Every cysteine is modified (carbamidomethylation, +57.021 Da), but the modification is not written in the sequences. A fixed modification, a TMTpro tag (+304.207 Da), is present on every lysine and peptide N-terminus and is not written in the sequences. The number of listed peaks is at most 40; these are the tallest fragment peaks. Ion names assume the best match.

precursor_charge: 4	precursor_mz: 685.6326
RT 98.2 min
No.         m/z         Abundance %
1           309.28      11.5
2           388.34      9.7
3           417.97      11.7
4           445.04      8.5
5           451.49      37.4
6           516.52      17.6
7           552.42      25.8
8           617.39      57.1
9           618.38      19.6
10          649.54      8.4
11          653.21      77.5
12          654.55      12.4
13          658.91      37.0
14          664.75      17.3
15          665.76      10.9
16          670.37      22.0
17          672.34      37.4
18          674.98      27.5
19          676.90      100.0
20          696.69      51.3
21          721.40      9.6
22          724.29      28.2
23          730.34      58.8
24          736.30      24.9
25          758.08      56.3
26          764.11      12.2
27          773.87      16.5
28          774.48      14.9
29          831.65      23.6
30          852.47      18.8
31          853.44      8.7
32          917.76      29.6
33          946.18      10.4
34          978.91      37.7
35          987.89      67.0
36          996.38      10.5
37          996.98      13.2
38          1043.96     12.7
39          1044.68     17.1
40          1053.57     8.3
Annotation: 451.49 [y1] | 552.42 [y2] | 653.21 [y3] | 852.47 [b5] | 773.87 [b8(2+)] | 831.65 [b9(2+)] | 917.76 [b11(2+)] | 946.18 [b12(2+)] | 987.89 [b13(2+)] | 1043.96 [b14(2+)] | 721.40 [b4-18] | 853.44 [b5 iso1]
Candidate sequences: {"EAFSLFDKDGDGT[Dehydrated]ITTK": 0.55, "EAFSLFDKDGD[Dehydrated]GTITTK": 0.15, "EAFSLFDKDGDGTIT[Dehydrated]TK": 0.10, "anything else": 0.20}
The site of the modification is ambiguous.
Measured neutral mass: 2738.501 Da

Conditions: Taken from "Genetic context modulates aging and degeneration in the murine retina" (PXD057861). The sample under study is from Mus musculus. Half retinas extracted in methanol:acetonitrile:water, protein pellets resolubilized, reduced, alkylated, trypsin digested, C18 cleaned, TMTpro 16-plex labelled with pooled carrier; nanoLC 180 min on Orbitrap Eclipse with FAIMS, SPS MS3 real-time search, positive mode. Experimental condition: material: retina; mixed conditions: nine mouse strains at 4, 12 and 18 months, both sexes, plus pooled carrier channel. Proteolytic enzyme: trypsin. These are CID spectra acquired on Orbitrap Eclipse. Low-resolution MS/MS; allow 0.5 m/z on fragment masses.